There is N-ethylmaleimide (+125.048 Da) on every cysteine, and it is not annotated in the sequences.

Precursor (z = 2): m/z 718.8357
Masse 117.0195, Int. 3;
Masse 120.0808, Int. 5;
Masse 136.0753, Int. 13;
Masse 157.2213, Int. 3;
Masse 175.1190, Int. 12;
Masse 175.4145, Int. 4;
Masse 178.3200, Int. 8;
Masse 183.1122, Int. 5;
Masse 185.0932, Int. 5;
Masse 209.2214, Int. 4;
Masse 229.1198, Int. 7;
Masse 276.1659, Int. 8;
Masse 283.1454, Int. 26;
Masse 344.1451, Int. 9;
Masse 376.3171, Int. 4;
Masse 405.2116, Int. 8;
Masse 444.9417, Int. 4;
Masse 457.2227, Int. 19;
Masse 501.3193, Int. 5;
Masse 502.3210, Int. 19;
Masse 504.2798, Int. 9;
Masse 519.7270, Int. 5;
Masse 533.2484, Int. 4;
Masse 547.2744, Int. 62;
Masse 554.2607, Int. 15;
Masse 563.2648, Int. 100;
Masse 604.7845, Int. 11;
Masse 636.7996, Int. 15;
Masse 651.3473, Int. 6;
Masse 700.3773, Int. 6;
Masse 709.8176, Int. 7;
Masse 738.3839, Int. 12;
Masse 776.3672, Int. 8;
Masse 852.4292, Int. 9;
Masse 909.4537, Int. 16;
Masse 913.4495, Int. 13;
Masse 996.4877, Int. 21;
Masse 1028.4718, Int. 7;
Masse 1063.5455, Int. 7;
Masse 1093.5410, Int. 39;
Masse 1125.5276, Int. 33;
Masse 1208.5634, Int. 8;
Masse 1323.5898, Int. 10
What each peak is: 175.1190: y1 +R; 276.1659: y2 +T; 405.2116: y3 +E; 504.2798: y4 +V; 651.3473: y5 +F; 738.3839: y6 +S; 852.4292: y7 +N; 909.4537: y8 +G; 996.4877: y9 +S; 1093.5410: y10 +P; 547.2744: y10(2+); 1208.5634: y11 +D; 604.7845: y11(2+); 1323.5898: y12 +D; 229.1198: b2 +LD; 344.1451: b3 +D; 185.0932: internal-PS; 120.0808: imm(F)
Assignment: LDDPSGNSFVETR
Estimated confidence: 99%
Mods: none
Theoretical neutral mass: 1435.6579 Da
Matched intensity: 43%
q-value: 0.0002
Order taken from the database: none

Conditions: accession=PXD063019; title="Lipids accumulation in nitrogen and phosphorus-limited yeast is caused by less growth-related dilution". Organisms in this study: Yarrowia lipolytica and Rhodotorula toruloides. The sample: strain: IFO0880; material: cells; method: label-free data-dependent acquisition, Orbitrap Fusion Lumos. Proteolysis was carried out with trypsin. Dissociation method: HCD.